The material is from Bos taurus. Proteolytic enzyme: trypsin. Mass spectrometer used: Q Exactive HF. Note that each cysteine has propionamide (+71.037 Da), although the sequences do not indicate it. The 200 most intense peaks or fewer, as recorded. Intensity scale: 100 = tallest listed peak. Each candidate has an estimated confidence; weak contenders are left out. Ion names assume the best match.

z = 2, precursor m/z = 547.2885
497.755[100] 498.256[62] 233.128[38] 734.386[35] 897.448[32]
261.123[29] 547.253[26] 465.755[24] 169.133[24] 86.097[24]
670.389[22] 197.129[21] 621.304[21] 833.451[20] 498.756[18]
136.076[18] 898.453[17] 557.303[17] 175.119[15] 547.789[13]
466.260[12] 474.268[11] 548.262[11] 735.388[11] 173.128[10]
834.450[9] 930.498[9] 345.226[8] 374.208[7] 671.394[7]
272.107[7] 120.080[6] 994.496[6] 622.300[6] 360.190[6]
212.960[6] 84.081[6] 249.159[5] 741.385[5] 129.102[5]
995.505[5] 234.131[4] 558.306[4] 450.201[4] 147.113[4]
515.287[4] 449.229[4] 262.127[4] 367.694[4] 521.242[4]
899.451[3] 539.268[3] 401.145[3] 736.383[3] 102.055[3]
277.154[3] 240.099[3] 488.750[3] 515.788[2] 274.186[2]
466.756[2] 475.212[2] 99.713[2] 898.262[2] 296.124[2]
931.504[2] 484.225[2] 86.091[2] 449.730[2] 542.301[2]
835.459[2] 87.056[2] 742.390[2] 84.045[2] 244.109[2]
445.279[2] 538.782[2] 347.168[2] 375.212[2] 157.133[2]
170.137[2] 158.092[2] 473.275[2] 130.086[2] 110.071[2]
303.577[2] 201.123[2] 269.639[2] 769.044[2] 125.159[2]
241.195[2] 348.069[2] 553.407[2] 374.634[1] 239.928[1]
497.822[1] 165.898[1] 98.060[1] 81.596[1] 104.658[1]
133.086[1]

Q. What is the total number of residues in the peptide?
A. Residue count: 9.

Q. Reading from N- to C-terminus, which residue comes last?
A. Arginine [R].

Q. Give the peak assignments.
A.
- E-H2O immonium, 84.05
- L/I immonium, 86.10
- E immonium, 102.06
- Y immonium, 136.08
- y1-NH3+, 158.09
- a2+, 169.13
- a2+ isotope, 170.14
- y1+, 175.12
- b2+, 197.13
- int(PY-CO), 233.13
- int(PY-CO) isotope, 234.13
- int(YL-CO), 249.16
- int(PY), 261.12
- int(PY) isotope, 262.13
- y2+, 274.19
- int(YL), 277.15
- y3+, 345.23
- b3+, 360.19
- y6++, 367.69
- int(PYL), 374.21
- int(PYL) isotope, 375.21
- a4+, 445.28
- y7++, 449.23
- y7++ isotope, 449.73
- y8-CH4SO++, 465.76
- y8-CH4SO++ isotope, 466.26
- b4+, 473.28
- y4+, 474.27
- y8-H2O++, 488.75
- y8++, 497.76
- y8++ isotope, 498.26
- y8++ 2nd isotope, 498.76
- parent-CH4SO++, 515.29
- parent-CH4SO++ isotope, 515.79
- int(PYLM[Oxidation]), 521.24
- parent-NH3++, 538.78
- y5-CH4SO+, 557.30
- y5-CH4SO+ isotope, 558.31
- y5+, 621.30
- y6-CH4SO+, 670.39
- y6-CH4SO+ isotope, 671.39
- y6+, 734.39
- y6+ isotope, 735.39
- y7-CH4SO+, 833.45
- y7-CH4SO+ isotope, 834.45
- y7-CH4SO+ 2nd isotope, 835.46
- y7+, 897.45
- y7+ isotope, 898.45
- y7+ 2nd isotope, 899.45
- y8-CH4SO+, 930.50
- y8-CH4SO+ isotope, 931.50
- y8+, 994.50
- y8+ isotope, 995.51

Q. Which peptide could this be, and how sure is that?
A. VPYLM[Oxidation]EAVR - 99%

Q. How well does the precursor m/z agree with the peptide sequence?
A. Compared with the calculated m/z (547.2892), the error amounts to -1.2 ppm.